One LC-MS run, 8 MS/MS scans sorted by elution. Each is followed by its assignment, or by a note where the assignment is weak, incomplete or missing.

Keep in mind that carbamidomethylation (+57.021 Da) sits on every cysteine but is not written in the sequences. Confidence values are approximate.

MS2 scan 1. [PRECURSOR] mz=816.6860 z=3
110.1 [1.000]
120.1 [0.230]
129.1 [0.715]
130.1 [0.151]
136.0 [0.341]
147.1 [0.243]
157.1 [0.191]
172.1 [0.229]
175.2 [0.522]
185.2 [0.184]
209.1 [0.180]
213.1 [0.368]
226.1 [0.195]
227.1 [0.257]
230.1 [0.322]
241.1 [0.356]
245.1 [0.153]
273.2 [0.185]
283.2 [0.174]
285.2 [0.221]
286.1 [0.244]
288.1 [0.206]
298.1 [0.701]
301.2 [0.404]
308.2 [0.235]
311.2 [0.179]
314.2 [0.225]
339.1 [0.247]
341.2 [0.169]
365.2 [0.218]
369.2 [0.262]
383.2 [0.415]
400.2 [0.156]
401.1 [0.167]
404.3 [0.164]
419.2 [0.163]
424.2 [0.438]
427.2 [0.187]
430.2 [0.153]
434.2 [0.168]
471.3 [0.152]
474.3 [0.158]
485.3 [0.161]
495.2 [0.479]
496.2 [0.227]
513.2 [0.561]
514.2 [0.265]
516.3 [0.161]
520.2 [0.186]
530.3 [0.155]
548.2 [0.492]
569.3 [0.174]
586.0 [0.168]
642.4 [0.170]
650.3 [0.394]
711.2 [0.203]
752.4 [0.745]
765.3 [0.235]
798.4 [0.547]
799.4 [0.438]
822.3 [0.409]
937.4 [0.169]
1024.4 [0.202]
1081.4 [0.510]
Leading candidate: (+26.02)-VDGLHYFSDDKGSDGDQTYM(+15.99)R
Estimated confidence: 90%
Next best: -
PTMs: an acetaldehyde adduct on the N-terminus and oxidation on M20 | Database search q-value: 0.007
Fragment assignments: imm. H = 110.1, imm. F = 120.1, imm. Y = 136.0, y1-H2O = 157.1, y1 = 175.2, a2 = 213.1, b2 = 241.1, b3 = 298.1, y3 = 485.3, b5-H2O = 530.3, b5 = 548.2, y4-NH3 = 569.3, b6 = 711.2, y13 2+ = 752.4

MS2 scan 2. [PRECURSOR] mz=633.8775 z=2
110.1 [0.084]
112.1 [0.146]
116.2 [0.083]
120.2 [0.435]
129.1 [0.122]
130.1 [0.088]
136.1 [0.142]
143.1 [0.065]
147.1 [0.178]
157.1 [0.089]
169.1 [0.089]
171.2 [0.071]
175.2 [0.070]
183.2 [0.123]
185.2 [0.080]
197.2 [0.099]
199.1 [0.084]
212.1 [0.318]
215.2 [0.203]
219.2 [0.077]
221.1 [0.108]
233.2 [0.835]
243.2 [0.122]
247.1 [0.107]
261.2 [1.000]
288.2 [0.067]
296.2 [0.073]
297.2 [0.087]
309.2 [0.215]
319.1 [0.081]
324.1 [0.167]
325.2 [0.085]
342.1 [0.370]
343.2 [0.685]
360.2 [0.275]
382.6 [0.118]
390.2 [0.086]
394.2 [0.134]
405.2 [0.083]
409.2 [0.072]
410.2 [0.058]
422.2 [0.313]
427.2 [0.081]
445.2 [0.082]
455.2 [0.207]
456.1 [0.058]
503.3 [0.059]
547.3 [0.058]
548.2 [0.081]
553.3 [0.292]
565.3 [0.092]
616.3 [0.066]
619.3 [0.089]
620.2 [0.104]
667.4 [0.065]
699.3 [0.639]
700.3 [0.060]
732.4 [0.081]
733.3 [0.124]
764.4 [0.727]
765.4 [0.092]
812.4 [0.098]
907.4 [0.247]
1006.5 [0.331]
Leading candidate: LFVE(+14.02)PNPIPVK
Estimated confidence: 90%
Next best: -
PTMs: methylation on E4 | Molecular formula: C62H99N13O15 | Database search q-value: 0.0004
Fragment assignments: imm. F = 120.2, y1-H2O = 129.1, y1 = 147.1, a2 = 233.2, b2-H2O = 243.2, b2 = 261.2, b3-H2O = 342.1, y3 = 343.2, b3 = 360.2, y7 2+ = 382.6, b4 = 503.3, y5 = 553.3, y6 = 667.4, y7 = 764.4, y7 13C = 765.4, y8 = 907.4, y9 = 1006.5

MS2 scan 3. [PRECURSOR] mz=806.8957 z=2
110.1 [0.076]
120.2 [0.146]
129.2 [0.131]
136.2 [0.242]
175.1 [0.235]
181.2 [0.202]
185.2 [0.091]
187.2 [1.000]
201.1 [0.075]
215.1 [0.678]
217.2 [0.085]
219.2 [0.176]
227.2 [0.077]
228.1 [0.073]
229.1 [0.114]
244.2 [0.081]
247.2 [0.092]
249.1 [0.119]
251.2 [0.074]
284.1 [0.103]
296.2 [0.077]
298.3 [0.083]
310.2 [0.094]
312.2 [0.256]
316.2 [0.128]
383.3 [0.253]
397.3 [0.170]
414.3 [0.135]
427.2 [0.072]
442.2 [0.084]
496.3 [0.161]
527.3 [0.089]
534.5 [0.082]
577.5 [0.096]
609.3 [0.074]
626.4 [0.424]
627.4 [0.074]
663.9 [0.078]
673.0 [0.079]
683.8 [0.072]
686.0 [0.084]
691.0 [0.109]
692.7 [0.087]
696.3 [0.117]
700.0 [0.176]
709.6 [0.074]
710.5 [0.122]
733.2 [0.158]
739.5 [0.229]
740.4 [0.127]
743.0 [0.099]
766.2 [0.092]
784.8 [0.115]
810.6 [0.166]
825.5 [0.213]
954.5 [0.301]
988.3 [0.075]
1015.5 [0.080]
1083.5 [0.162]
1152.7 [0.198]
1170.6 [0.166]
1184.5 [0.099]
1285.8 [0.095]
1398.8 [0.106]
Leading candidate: TILDSEEDAE(+14.02)LAHR
Estimated confidence: 75%
Next best: TILDSEED(+14.02)AELAHR (10%); none of these (15%)
Same sequence; the site is what is uncertain.
Fragment assignments (top candidate): imm. H = 110.1, y1 = 175.1, a2 = 187.2, b2 = 215.1, b3-H2O = 310.2, y2 = 312.2, y3 = 383.3, y4 = 496.3, y12-H2O 2+ = 691.0, y12 2+ = 700.0, y6 = 710.5, y7 = 825.5, y8 = 954.5, y9 = 1083.5, y10 = 1170.6, y12 = 1398.8

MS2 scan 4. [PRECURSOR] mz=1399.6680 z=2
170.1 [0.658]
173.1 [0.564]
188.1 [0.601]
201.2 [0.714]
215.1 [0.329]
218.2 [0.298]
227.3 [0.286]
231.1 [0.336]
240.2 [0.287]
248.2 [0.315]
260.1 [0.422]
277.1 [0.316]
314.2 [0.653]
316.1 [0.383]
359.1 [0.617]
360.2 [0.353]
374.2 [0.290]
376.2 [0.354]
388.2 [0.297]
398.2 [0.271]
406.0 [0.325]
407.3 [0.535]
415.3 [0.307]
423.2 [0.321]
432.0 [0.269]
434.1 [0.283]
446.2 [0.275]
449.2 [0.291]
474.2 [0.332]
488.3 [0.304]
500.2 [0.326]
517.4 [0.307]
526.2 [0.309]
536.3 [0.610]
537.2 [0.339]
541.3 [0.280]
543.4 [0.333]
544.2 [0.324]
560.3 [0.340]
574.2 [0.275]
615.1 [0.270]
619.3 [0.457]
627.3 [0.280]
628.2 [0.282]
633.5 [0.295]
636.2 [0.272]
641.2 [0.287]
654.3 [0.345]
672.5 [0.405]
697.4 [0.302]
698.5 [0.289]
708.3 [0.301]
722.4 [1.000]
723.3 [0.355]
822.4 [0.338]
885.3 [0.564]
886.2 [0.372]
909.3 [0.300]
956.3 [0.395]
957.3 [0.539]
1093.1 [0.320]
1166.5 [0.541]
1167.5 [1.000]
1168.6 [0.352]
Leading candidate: SIITEQFCCQTFDPIAYSVEFLK with an M+2 precursor
Estimated confidence: 90%
Next best: SIITEQFCCQ(+0.98)TFDPIAYSVEFLK with an M+1 precursor (5%)
Either deamidation, or the instrument picked a heavier isotope.
PTMs: only the fixed ones | Molecular formula: C127H190N28O39S2 | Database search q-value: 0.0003
Fragment assignments (top candidate): a2 = 173.1, b2 = 201.2, y2 = 260.1, b3 = 314.2, b4-NH3 = 398.2, y3 = 407.3, b4 = 415.3, b5-H2O = 526.2, y4 = 536.3, y11 2+ = 641.2, b6-H2O = 654.3, b6 = 672.5, y6 = 722.4, y6 13C = 723.3, y7 = 885.3, y7 13C = 886.2, y8 = 956.3, y10 = 1166.5

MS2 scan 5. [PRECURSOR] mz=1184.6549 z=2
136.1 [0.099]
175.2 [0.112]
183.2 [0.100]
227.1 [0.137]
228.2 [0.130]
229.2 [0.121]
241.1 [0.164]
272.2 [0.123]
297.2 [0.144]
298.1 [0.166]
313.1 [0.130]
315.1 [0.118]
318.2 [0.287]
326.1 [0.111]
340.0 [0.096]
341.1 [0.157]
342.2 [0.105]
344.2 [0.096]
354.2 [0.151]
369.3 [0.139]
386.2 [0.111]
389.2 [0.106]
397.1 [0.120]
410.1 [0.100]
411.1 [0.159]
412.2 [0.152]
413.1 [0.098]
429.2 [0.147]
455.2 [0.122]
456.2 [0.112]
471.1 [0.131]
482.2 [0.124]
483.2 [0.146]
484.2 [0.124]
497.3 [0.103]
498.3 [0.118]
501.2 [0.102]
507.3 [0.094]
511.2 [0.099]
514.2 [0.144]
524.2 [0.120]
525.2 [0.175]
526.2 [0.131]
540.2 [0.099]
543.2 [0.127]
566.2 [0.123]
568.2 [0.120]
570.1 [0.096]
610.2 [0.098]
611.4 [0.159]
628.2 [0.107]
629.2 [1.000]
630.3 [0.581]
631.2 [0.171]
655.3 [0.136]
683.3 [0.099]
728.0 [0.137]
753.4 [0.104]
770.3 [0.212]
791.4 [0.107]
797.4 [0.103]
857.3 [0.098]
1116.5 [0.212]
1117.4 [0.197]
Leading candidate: AGVSNLLDILSAVTGQSIPE(+14.02)LEK
Estimated confidence: 25%
Next best: AGVSNLLDILSAVTGQSIPELE(+14.02)K (15%); none of these (60%)
Same sequence; the site is what is uncertain.
Fragment assignments (top candidate): b4-H2O = 297.2, b4 = 315.1, y3 = 389.2, b5-H2O = 411.1, b5 = 429.2, a6 or y4-H2O = 514.2, b6-H2O = 524.2, b6-NH3 = 525.2, y5 = 629.2, b7 = 655.3, b8-NH3 = 753.4, b8 = 770.3

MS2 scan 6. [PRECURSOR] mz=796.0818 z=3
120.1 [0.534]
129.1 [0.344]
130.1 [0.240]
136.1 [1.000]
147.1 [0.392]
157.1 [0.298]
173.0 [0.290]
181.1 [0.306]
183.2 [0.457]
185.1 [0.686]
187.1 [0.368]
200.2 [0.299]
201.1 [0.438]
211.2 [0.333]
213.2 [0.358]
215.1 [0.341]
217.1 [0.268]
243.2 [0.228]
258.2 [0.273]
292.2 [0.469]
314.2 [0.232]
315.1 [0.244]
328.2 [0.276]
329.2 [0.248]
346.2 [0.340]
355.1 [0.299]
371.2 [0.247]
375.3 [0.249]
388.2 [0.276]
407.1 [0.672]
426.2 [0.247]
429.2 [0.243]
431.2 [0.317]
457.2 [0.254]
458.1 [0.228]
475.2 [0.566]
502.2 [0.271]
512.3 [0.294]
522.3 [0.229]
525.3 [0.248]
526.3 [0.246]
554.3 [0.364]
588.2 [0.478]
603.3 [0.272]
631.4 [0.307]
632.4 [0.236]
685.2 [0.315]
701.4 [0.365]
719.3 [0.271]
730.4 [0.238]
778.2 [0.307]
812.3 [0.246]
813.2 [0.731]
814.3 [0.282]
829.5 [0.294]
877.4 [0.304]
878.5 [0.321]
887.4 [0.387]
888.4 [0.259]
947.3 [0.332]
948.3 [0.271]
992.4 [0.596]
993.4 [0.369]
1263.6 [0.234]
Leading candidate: YQDFMQPLVGTLYQLIEQAK with an M+1 precursor
Estimated confidence: 99%
Next best: -
PTMs: none | Molecular formula: C110H169N25O32S | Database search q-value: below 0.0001
Fragment assignments: imm. F = 120.1, y1-H2O = 129.1, imm. Y = 136.1, y1 = 147.1, y2-H2O = 200.2, b2 = 292.2, y3-H2O = 328.2, y3 = 346.2, b3 = 407.1, y4-H2O = 457.2, y4 = 475.2, b8 2+ = 512.3, b4 = 554.3, y5 = 588.2, b5 = 685.2, y6 = 701.4, y7-NH3 = 812.3, b6 = 813.2, b6 13C = 814.3, y7 = 829.5, y8 = 992.4, y8 13C = 993.4, y11 = 1263.6

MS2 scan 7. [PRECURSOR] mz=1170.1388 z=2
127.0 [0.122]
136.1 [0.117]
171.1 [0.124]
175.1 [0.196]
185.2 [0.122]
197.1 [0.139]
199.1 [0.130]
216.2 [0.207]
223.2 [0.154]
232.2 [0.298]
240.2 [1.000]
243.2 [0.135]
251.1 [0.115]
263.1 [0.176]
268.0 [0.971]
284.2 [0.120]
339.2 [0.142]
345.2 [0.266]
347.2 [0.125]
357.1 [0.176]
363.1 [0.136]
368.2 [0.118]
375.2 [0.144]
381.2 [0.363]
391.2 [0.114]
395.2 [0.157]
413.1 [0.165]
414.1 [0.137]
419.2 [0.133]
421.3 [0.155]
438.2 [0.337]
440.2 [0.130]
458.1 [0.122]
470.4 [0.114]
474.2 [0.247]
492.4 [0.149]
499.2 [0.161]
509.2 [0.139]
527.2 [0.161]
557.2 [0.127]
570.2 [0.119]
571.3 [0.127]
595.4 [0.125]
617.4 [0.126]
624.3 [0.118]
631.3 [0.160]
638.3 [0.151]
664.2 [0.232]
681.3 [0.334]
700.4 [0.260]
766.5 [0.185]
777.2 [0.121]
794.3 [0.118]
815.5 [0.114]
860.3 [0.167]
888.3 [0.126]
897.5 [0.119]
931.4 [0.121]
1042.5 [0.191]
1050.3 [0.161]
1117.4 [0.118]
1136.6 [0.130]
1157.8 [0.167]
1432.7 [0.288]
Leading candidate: (+26.02)-QIIGADGLIFQDLNDLIEAVR
Estimated confidence: 90%
Next best: -
PTMs: an acetaldehyde adduct on the N-terminus | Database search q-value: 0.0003
Fragment assignments: a1 = 127.0, y1 = 175.1, a2 = 240.2, b2-NH3 = 251.1, b2 = 268.0, y3 = 345.2, b3 = 381.2, b4-NH3 = 421.3, b4 = 438.2, y4 = 474.2, b5-NH3 = 492.4, b5 = 509.2, b6 = 624.3, b7-NH3 = 664.2, b7 = 681.3, y6 = 700.4, a8 = 766.5, b8 = 794.3, y7 = 815.5, y9 = 1042.5, y12 = 1432.7

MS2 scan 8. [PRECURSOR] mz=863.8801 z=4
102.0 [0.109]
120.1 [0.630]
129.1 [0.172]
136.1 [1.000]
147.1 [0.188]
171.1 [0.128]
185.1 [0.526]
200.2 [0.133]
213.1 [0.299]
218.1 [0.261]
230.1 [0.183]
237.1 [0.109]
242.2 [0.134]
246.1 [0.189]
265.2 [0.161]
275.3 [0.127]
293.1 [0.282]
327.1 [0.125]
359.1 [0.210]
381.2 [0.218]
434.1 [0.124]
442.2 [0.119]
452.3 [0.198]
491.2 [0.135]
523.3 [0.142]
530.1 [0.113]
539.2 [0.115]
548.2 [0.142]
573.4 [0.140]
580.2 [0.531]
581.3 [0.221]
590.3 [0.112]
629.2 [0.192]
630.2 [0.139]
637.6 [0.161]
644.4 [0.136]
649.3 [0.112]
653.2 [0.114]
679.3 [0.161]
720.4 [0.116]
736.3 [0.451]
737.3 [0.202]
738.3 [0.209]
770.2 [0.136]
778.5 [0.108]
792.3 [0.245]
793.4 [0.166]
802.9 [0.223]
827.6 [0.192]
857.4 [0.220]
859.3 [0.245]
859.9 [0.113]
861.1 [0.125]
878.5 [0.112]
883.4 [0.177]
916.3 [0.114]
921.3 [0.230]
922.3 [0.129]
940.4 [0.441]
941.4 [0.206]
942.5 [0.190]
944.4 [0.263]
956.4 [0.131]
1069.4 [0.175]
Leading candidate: NDRDGAYESNGDGFGLSATYEYEGFGVGAAYAK with an M+1 precursor
Estimated confidence: 45%
Next best: NDRDGAYESN(+0.98)GDGFGLSATYEYEGFGVGAAYAK (15%); none of these (40%)
Either deamidation, or the instrument picked a heavier isotope.
Fragment assignments (top candidate): imm. F = 120.1, y1-H2O = 129.1, imm. Y = 136.1, y1 = 147.1, y2 = 218.1, b2 = 230.1, y3 = 381.2, y9 2+ = 442.2, y4 = 452.3, y5 = 523.3, y6 = 580.2, y6 13C = 581.3, b11 2+ = 590.3, b6 = 629.2, y7 = 679.3, y8 = 736.3, y8 13C = 737.3, b15 2+ = 778.5, b7 = 792.3, prec-H2O 4+ = 859.3, b17 2+ = 878.5, y9 = 883.4, b8 = 921.3, b8 13C = 922.3, y10 = 940.4, y10 13C = 941.4, y11 = 1069.4

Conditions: The sample material stems from Salmonella phage SPN3US. The sample: material: cells; medium: M9CA medium with glucose. Digestion: trypsin. The mass spectrometer used for acquisition was Orbitrap Fusion Lumos. Fragment m/z values are accurate only to about 0.5.